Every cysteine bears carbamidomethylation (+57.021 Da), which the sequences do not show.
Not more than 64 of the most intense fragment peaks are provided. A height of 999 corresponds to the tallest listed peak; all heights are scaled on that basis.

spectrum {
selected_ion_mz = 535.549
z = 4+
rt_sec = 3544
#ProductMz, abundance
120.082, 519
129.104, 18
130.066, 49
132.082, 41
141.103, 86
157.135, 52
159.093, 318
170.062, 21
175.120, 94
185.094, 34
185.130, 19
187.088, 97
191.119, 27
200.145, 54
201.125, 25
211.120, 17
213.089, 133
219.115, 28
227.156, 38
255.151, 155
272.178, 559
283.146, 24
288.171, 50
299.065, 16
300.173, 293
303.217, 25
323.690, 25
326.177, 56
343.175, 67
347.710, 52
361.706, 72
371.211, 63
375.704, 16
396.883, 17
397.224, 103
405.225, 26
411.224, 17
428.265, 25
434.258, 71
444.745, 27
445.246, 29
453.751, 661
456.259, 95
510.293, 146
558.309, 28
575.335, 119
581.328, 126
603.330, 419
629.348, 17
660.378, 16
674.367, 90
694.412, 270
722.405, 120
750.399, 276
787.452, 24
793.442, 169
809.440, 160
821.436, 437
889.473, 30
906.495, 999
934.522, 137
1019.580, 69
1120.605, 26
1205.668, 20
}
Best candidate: ARDLFFALWIPDLFMKR - 0.99
Mods: none; Chemical formula: C104H155N25O22S; Backbone bonds with an ion: 14 of 16; Source protein: Ribonucleoside-diphosphate reductase large subunit (RRM1, P23921); Species: Homo sapiens; Precursor neutral mass: 2138.167 Da; Order taken from the database: A1-D3
Ions assigned: 906.495 -> y7, 453.751 -> y7 2+, 272.178 -> internal LW-CO, 120.082 -> immonium F, 821.436 -> b7, 603.330 -> b5, 159.093 -> immonium W, 300.173 -> internal LW, 750.399 -> b6, 694.412 -> y5, 793.442 -> a7, 809.440 -> y6, 510.293 -> y8 2+, 934.522 -> b8, 213.089 -> internal PD, 581.328 -> y4, 722.405 -> a6, 575.335 -> a5, 397.224 -> internal WIP, 456.259 -> b4, 175.120 -> y1, 434.258 -> y3, 1019.580 -> y8, 343.175 -> b3, 371.211 -> internal ALW, 157.135 -> internal AL-CO, 347.710 -> y5 2+, 185.094 -> internal PD-CO, 889.473 -> y7-NH3, 445.246 -> y7-H2O 2+ M+1, 219.115 -> internal FA, 191.119 -> internal FA-CO, 444.745 -> y7-H2O 2+, 405.225 -> y6 2+, 1120.605 -> b9, 303.217 -> y2, 428.265 -> a4, 1205.668 -> y9, 185.130 -> internal AL, 211.120 -> b2-NH3, 411.224 -> b7 2+, 375.704 -> b6 2+

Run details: This sample is of Homo sapiens origin. The peptides result from digestion with trypsin. Fragmentation was carried out by HCD.